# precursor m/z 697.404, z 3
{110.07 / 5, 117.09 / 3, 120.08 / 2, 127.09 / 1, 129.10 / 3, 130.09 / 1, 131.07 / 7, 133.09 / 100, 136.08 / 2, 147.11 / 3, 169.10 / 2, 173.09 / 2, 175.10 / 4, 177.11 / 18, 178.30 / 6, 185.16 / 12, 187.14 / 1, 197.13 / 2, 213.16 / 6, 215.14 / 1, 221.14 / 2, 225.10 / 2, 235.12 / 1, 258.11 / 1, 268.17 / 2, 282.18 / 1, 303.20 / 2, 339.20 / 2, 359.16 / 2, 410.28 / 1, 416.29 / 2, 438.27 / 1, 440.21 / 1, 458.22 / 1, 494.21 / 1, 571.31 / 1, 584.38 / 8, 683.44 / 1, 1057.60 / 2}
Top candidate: IVITAADVIHSWTVPALGVK
P(correct): 90%
Modifications: none
Chemical formula: C98H160N24O26
Order taken from the database: I1-V2, I3-H10, S11-T13, P15-A16, G18-V19
Fragment annotation: y1 +K 147.11; y3 +GV 303.20; y4 +L 416.29; y6 +PA 584.38; y7 +V 683.44; y10 +SWT 1057.60; b2 +IV 213.16; y1-H2O 129.10; y1-NH3 130.09; a2 185.16; Imm-H 110.07

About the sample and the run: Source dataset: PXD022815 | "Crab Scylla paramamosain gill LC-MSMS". The sample is from Scylla paramamosain. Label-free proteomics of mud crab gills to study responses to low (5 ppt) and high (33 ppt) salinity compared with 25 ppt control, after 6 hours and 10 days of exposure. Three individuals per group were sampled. Digestion of the proteins employed trypsin. MS2 spectra: HCD, acquired on Orbitrap Fusion Lumos.